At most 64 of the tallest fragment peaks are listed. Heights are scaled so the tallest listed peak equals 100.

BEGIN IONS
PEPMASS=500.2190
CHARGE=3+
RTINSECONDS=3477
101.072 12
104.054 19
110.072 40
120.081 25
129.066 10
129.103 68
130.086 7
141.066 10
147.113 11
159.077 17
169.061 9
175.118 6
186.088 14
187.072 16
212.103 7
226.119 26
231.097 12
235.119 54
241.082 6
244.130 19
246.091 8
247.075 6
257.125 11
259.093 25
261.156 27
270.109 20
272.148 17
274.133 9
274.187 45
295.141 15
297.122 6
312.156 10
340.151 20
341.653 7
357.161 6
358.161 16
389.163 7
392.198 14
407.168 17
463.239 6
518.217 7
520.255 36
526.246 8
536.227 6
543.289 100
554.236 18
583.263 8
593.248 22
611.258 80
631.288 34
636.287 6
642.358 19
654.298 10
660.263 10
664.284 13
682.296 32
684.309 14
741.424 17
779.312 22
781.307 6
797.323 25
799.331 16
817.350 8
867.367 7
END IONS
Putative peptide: HPGDFGADAQ(-17.03)GAMNK
Match probability: 75%
Alternatives: another sequence or form (confidence 25%)
Peak identities: 101.072 (internal GA-CO); 104.054 (M immonium); 110.072 (H immonium); 120.081 (F immonium); 129.066 (internal GA); 129.103 (y1-H2O); 130.086 (y1-NH3); 141.066 (internal Q(-17.03)G-CO); 147.113 (y1); 159.077 (internal AD-CO); 169.061 (internal Q(-17.03)G); 187.072 (internal AD); 235.119 (b2); 244.130 (y2-NH3); 246.091 (internal MN); 261.156 (y2); 270.109 (internal PGD); 274.133 (b3-H2O); 341.653 (b7++); 392.198 (y3); 407.168 (b4); 520.255 (y5); 536.227 (b5-H2O); 554.236 (b5); 583.263 (a6); 593.248 (b6-H2O); 611.258 (b6); 631.288 (y6); 654.298 (a7); 664.284 (b7-H2O); 682.296 (b7); 779.312 (b8-H2O); 797.323 (b8); 817.350 (y8)

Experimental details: Taxon: Homo sapiens. Experimental condition: run type: pooled QC; method: Q Exactive HF-X, label-free data-dependent acquisition, unfractionated. Digestion enzyme: trypsin. The fragments were produced by HCD.